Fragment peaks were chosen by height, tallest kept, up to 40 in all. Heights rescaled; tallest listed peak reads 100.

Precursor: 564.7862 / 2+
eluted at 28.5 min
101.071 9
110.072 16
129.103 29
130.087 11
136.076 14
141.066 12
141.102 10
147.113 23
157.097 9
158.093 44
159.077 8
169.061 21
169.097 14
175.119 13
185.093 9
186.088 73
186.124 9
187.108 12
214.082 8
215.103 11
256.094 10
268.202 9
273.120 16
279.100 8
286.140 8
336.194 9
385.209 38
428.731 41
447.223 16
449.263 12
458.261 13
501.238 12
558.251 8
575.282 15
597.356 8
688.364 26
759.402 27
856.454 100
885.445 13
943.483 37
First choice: NASPALQNGEK
Probability correct: 99%
Other possibilities: none close
Modified residues: none | Formula: C46H77N15O18 | Mass error: +0.7 ppm | Cleavages seen: 7 of 10 | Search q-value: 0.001 | Order not fixed by the main ion series: N1-A2, N8-E10
Assigned peaks: [(101.071, "Imm-Q"), (129.103, "y1-H2O"), (130.087, "y1-NH3"), (141.066, "internal AS-H2O"), (141.102, "internal PA-CO"), (147.113, "y1"), (157.097, "internal SP-CO"), (158.093, "a2"), (159.077, "internal AS"), (169.061, "b2-NH3"), (169.097, "internal PA"), (185.093, "internal SP"), (186.088, "b2"), (256.094, "b3-NH3"), (273.120, "b3"), (428.731, "y8 2+"), (447.223, "y4"), (558.251, "y5-NH3"), (575.282, "y5"), (688.364, "y6"), (759.402, "y7"), (856.454, "y8"), (943.483, "y9")]

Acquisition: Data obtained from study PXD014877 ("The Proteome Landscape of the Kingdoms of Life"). The sample: organism: Gallus gallus; fraction: high-pH fraction 7. The proteins underwent trypsin digestion. Spectra from Q Exactive, fragmentation method HCD.